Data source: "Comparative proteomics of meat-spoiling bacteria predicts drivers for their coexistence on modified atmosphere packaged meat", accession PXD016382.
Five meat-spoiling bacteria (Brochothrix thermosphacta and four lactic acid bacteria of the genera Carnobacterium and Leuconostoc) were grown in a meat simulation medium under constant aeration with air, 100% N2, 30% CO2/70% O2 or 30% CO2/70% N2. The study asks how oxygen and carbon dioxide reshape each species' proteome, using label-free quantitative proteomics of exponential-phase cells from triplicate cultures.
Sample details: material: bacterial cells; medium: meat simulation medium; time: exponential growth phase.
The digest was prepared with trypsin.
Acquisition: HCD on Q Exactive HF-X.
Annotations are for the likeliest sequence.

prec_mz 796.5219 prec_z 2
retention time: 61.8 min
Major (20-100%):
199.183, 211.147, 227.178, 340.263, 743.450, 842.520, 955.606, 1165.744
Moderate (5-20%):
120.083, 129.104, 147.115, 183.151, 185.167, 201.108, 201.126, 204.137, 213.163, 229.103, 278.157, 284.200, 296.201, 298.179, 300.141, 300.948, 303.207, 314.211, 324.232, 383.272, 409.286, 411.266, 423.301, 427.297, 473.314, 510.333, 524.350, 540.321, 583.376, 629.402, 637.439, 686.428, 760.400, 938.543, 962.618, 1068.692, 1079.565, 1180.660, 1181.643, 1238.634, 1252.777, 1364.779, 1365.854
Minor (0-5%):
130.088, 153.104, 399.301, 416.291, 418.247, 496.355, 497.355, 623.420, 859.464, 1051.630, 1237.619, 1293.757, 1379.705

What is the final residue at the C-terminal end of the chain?
Lysine, i.e. K.

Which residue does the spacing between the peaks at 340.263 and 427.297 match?
Peak-to-peak difference 87.034; matches serine (S), residue mass 87.032.

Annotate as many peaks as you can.
129.104 y1-H2O
130.088 y1-NH3
147.115 y1
183.151 int(PI-CO)
185.167 int(IV-CO)
199.183 a2
201.126 int(LS)
204.137 y2
211.147 int(PI)
213.163 int(IV)
227.178 b2
296.201 int(ILS-H2O)
298.179 int(LSP)
303.207 y3
314.211 int(ILS)
324.232 int(PII)
340.263 b3
383.272 int(IIVG)
399.301 a4
409.286 b4-H2O
411.266 int(ILSP)
416.291 y4
423.301 int(PIIV)
427.297 b4
473.314 y5
496.355 a5
524.350 b5
583.376 y13^2
629.402 y7
637.439 b6
686.428 y8
743.450 y9
842.520 y10
955.606 y11
1068.692 y12
1165.744 y13
1252.777 y14
1365.854 y15

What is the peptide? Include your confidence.
  IILSPIIVGGGVGLVGK (prob. 0.99)

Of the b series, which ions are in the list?
b2, b3, b4, b5 and b6.

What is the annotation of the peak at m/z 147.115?
Assignment for m/z 147.115: y1, i.e. the last residue (K), charge 1+.

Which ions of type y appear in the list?
y1, y2, y3, y4, y5, y7, y8, y9, y10, y11, y12, y13, y14 and y15.

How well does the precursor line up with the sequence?
Error +13.8 ppm vs. calculated m/z 796.5109.